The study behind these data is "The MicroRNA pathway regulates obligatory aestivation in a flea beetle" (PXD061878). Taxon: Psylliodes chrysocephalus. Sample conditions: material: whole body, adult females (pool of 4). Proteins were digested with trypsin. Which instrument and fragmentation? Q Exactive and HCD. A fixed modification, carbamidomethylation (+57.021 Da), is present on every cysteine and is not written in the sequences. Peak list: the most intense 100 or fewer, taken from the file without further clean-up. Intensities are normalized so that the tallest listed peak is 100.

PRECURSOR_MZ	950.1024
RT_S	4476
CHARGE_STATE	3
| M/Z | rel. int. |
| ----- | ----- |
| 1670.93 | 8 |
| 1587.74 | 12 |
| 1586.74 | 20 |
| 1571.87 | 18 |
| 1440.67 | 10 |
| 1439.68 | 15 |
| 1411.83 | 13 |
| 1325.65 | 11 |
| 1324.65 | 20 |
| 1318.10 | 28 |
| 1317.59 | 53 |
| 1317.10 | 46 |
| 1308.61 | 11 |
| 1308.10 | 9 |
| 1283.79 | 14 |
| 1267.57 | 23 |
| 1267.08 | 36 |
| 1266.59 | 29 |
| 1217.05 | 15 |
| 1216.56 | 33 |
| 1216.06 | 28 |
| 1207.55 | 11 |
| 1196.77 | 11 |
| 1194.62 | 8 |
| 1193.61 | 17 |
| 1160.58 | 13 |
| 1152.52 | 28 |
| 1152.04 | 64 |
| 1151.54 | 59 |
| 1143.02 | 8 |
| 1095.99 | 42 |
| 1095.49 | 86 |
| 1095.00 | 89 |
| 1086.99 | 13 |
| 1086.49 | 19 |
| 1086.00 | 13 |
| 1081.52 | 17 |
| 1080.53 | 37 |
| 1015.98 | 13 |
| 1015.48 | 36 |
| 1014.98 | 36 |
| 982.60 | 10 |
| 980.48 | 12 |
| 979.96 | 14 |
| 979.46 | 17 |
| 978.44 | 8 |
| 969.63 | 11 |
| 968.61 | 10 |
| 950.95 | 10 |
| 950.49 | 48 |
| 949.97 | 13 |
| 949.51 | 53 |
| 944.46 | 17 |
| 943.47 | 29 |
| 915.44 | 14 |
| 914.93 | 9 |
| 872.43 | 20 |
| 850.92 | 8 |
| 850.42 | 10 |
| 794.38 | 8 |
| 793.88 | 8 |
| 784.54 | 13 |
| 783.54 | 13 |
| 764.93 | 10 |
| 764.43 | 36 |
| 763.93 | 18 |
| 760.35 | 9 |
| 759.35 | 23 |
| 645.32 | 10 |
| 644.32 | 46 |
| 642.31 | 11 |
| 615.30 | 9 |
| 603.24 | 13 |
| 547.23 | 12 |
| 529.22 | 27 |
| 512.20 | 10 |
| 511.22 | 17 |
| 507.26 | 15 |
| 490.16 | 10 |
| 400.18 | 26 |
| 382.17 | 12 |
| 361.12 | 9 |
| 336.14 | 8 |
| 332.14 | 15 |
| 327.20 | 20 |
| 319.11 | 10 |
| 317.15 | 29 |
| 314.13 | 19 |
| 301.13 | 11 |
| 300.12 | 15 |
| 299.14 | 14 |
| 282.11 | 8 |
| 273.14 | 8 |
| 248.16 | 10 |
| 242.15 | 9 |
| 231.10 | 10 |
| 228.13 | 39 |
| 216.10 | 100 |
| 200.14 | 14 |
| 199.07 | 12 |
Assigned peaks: y_2 +TK = 248.16, y_4 +CV = 507.26, y_5 +H = 644.32, y_6 +D = 759.35, y_7 +I = 872.43, y_8 +A = 943.47, y_9 +H = 1080.53, y_10 +L = 1193.61, y_11 +M = 1324.65, y_12 +D = 1439.68, y_13 +F = 1586.74, y_13(2+) = 793.88, y_14(2+) +L = 850.42, y_15(2+) +E = 914.93, y_16(2+) +E = 979.46, y_17(2+) +A = 1014.98, y_18(2+) +C = 1095.00, y_19(2+) +I = 1151.54, y_20(2+) +E = 1216.06, y_21(2+) +T = 1266.59, y_22(2+) +T = 1317.10, b_2 +SQ = 216.10, b_3 +T = 317.15, b_5 +TE = 547.23, y_18-H2O(2+) = 1086.00, y_18-NH3(2+) = 1086.49, y_19-NH3(2+) = 1143.02, y_22-H2O(2+) = 1308.10, b_2-NH3 = 199.07, b_3-H2O = 299.14, b_3-NH3 = 300.12, b_4-H2O = 400.18, b_5-H2O = 529.22, b_6-H2O = 642.31, int TE = 231.10, int TTE-H2O = 314.13, int TTE = 332.14, int CAE = 361.12, int CAEE = 490.16, y_5 iso1 = 645.32, y_6 iso1 = 760.35, y_13(2+) iso1 = 794.38, y_15(2+) iso1 = 915.44, y_16(2+) iso1 = 979.96, y_17(2+) iso1 = 1015.48, y_17(2+) iso2 = 1015.98, y_18-NH3(2+) iso1 = 1086.99, y_18(2+) iso1 = 1095.49, y_18(2+) iso2 = 1095.99, y_10 iso1 = 1194.62, y_20(2+) iso1 = 1216.56, y_20(2+) iso2 = 1217.05, y_21(2+) iso1 = 1267.08, y_21(2+) iso2 = 1267.57, y_22(2+) iso1 = 1317.59, y_22(2+) iso2 = 1318.10, y_11 iso1 = 1325.65, y_13 iso1 = 1587.74
Leading candidate: SQTTEICAEELFDMLHAIDHCVTK
Estimated confidence: confident
Chemical formula: C120H190N32O42S3; Calculated mass: 2847.2878 Da; Mass error: -0.8 ppm; Backbone bonds with an ion: 20 of 23; Protein: Cytochrome b-c1 complex subunit 6 (PSYICH_LOCUS8453, A0A9P0D0S8); Organism: Psylliodes chrysocephalus; Residues whose order the peaks leave open: S1-Q2, C21-V22, T23-K24